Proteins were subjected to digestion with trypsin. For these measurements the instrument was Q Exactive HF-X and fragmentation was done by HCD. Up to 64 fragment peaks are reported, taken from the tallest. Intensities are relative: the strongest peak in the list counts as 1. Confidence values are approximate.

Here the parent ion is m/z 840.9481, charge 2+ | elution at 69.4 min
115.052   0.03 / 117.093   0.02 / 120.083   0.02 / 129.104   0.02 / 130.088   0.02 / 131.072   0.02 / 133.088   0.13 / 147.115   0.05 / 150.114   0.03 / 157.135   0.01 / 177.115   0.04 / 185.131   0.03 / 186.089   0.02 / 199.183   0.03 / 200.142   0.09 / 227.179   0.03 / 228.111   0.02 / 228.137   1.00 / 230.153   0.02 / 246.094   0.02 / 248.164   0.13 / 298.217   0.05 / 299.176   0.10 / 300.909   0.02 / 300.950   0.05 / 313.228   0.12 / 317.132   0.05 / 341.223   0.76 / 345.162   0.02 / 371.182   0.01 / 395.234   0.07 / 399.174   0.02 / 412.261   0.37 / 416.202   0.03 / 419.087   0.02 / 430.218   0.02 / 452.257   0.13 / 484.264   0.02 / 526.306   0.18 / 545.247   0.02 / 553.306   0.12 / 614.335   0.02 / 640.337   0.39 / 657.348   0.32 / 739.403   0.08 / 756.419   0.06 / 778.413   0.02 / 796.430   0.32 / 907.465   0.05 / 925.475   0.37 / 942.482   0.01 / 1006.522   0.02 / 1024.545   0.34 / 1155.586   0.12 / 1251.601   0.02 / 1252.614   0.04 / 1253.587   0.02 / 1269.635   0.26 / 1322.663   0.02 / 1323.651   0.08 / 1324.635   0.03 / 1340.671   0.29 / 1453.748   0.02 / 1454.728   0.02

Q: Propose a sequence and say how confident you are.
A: [Carbamyl]-ALIANMVEGVSTGFTK
Conf.: 90%

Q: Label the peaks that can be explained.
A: 115.052 b1 | 120.083 immonium F | 129.104 y1-H2O | 130.088 y1-NH3 | 147.115 y1 | 157.135 IA-CO internal | 185.131 IA internal | 186.089 AN internal | 199.183 LI-CO internal | 200.142 a2 | 227.179 LI internal | 228.137 b2 | 230.153 y2-H2O | 246.094 NM internal | 248.164 y2 | 298.217 LIA internal | 299.176 IAN internal | 313.228 a3 | 317.132 ANM internal | 341.223 b3 | 345.162 NMV internal | 395.234 y3 | 412.261 b4 | 416.202 ANMV internal | 430.218 IANM internal | 452.257 y4 | 526.306 b5 | 553.306 y5 | 640.337 y6 | 657.348 b6 | 739.403 y7 | 756.419 b7 | 778.413 y8-H2O | 796.430 y8 | 907.465 y9-H2O | 925.475 y9 | 942.482 b9 | 1024.545 y10 | 1155.586 y11 | 1252.614 y12-NH3 | 1269.635 y12 | 1322.663 y13-H2O | 1323.651 y13-NH3 | 1340.671 y13 | 1453.748 y14

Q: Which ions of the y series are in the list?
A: y1, y2, y3, y4, y5, y6, y7, y8, y9, y10, y11, y12, y13 and y14.